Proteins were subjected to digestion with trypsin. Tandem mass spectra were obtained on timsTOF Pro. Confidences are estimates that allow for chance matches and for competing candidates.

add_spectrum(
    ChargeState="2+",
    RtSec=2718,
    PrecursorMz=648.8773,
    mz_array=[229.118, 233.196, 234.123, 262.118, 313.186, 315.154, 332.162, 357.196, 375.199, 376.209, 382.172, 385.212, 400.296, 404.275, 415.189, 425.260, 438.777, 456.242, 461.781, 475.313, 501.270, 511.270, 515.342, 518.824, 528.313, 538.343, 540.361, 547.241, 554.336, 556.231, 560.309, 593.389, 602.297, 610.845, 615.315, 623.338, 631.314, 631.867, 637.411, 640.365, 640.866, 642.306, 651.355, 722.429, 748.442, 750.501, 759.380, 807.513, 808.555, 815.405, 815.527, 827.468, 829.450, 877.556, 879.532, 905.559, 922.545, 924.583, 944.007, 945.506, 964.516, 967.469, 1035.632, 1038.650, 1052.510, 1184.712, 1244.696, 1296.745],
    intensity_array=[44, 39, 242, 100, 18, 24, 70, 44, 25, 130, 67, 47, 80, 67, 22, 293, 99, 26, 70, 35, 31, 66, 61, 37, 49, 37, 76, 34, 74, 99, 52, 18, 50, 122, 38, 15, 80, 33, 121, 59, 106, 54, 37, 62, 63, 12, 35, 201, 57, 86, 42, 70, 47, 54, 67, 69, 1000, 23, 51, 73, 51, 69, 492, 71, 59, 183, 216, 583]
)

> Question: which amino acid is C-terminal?
R = arginine.

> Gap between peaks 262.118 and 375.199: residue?
Delta = 113.081; match: leucine or isoleucine (L/I) (residue mass 113.084).

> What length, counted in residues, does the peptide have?
A total of 11 residues.

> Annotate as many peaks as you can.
[(425.260, "y3"), (538.343, "y4"), (637.411, "y5"), (750.501, "y6"), (807.513, "y7"), (922.545, "y8"), (461.781, "y8++"), (1035.632, "y9"), (262.118, "b2"), (375.199, "b3"), (547.241, "b5"), (357.196, "b3-H2O"), (234.123, "a2"), (640.365, "precursor-NH3++"), (1296.745, "precursor"), (229.118, "internal LN(+0.98)")]

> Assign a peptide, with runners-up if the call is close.
1. NFLN(+0.98)GLVIHLR [0.99]

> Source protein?
Uncharacterized protein (BKM63_11915, A0A1J7CNK9), residues 59 to 69; it is shared, with other genes numbering 1.